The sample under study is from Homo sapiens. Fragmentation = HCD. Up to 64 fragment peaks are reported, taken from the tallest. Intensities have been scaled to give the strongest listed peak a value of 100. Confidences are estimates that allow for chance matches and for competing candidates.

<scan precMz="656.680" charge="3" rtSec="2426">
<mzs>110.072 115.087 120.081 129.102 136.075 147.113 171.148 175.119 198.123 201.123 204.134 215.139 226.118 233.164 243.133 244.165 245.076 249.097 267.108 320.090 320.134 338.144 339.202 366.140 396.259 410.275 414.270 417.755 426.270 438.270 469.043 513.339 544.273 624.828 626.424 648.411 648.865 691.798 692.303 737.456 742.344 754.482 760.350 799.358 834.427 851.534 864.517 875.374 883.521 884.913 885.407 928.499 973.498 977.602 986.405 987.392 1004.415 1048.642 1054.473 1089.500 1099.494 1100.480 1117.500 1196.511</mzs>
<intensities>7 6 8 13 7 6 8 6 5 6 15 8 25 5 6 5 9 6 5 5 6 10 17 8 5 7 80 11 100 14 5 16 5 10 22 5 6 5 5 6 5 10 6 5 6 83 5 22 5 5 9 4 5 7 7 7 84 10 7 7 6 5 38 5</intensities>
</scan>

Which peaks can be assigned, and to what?
147.113: y1; 204.134: y2; 414.270: y4; 513.339: y5; 626.424: y6; 754.482: y7; 851.534: y8; 426.270: y8²⁺; 834.427: y15²⁺; 544.273: b5; 760.350: b7; 875.374: b8; 1004.415: b9; 1117.500: b10; 129.102: y1-H2O; 396.259: y4-H2O; 737.456: y7-NH3; 417.755: y8-NH3²⁺; 986.405: b9-H2O; 987.392: b9-NH3; 1099.494: b10-H2O; 1100.480: b10-NH3; 1089.500: a10; 198.123: internal PQ-CO; 215.139: internal EI-CO; 226.118: internal PQ; 243.133: internal EI; 245.076: internal ED; 339.202: internal IPQ; 438.270: internal PQLV; 648.411: internal PQLVPI

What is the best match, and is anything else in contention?
KATNESEDEIPQLVPIGK
Estimated confidence: confident, 99%

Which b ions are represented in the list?
b5, b7, b8, b9 and b10.

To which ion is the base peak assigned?
That's y8²⁺ at m/z 426.270, in other words the last 8 residues (PQLVPIGK), charge 2+.

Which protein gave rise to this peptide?
Ribosomal L1 domain-containing protein 1 (RSL1D1, O76021), residues 356 to 373.

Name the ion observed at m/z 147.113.
The ion observed at m/z 147.113 is y1. It represents the last residue (K), charge 1+.